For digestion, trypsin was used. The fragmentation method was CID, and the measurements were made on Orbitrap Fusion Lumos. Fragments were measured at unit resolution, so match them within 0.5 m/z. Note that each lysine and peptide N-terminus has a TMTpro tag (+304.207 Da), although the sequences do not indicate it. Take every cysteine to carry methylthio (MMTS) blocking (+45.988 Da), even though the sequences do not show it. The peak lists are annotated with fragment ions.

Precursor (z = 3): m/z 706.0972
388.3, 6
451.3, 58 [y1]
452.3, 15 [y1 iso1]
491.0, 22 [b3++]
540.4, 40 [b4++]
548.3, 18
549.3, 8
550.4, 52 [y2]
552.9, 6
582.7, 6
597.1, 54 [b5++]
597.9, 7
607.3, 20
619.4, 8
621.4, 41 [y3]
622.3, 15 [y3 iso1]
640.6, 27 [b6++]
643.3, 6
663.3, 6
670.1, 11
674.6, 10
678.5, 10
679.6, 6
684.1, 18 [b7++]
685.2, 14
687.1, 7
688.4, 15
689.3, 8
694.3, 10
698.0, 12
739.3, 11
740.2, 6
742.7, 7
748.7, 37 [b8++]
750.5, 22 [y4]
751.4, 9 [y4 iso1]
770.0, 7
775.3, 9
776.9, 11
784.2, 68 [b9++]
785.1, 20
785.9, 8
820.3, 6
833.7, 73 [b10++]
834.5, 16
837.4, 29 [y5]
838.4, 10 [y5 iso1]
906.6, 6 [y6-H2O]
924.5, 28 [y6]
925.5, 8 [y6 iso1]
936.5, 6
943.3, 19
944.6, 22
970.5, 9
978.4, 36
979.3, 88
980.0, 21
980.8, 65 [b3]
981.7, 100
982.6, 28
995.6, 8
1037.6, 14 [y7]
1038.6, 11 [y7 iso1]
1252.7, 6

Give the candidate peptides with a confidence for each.
KENVLSSEAVK, probability 0.99

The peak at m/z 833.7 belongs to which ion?
At m/z 833.7: b10++, corresponding to the first 10 residues (KENVLSSEAV), charge 2+.